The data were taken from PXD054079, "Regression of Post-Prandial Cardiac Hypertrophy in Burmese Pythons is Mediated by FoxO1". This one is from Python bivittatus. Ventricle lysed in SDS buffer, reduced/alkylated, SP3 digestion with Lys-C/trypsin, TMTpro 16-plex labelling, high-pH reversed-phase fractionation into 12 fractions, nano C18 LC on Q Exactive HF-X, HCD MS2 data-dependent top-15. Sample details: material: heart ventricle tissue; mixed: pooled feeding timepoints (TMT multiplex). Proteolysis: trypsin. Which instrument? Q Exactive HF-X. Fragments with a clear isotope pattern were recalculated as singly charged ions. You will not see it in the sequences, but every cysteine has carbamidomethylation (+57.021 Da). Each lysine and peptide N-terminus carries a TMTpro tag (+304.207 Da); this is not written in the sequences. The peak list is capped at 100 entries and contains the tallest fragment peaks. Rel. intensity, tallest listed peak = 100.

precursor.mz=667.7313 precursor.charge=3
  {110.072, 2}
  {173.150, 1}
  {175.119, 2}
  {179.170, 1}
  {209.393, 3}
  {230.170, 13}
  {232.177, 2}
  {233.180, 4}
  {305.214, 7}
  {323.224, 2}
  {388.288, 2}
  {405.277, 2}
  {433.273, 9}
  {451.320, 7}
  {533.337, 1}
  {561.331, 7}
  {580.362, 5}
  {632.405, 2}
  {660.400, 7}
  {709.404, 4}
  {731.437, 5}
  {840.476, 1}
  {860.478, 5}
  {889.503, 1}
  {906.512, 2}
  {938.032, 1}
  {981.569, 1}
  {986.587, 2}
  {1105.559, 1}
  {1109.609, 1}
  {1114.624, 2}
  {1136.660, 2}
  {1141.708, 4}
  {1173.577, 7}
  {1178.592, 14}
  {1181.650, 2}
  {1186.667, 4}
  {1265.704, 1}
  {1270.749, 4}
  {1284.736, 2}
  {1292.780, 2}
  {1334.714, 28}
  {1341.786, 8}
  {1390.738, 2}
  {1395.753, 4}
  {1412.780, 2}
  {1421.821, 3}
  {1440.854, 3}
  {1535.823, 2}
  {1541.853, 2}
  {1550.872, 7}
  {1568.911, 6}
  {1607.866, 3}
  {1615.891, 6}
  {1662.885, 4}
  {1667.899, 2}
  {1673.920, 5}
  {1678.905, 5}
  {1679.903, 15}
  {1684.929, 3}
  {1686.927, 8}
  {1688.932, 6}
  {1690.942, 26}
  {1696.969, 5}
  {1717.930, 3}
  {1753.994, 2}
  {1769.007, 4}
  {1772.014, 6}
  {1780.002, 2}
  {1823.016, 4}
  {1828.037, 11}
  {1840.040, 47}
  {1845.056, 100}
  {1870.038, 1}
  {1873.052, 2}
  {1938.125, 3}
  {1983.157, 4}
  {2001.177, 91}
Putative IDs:
#1 QQVAEKEEK | 0.99
PTMs: only the fixed ones; Theoretical neutral mass: 2000.1724 Da; Explained intensity: 32%; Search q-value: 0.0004; Protein: Nucleoprotein TPR (TPR, A0A9F2WJ05); Position in protein: 1547-1555; Taxon: Python bivittatus; Measured neutral mass: 2000.172 Da; Order taken from the database: none
Explained peaks: 305.214 [whole tag]; 405.277 [a1]; 433.273 [b1]; 451.320 [y1]; 533.337 [a2]; 561.331 [b2]; 580.362 [y2]; 632.405 [a3]; 660.400 [b3]; 709.404 [y3]; 731.437 [b4]; 860.478 [b5]; 1141.708 [y4]; 1270.749 [y5]; 1292.780 [b6]; 1341.786 [y6]; 1421.821 [b7]; 1440.854 [y7]; 1550.872 [b8]; 1568.911 [y8]; 2001.177 [p]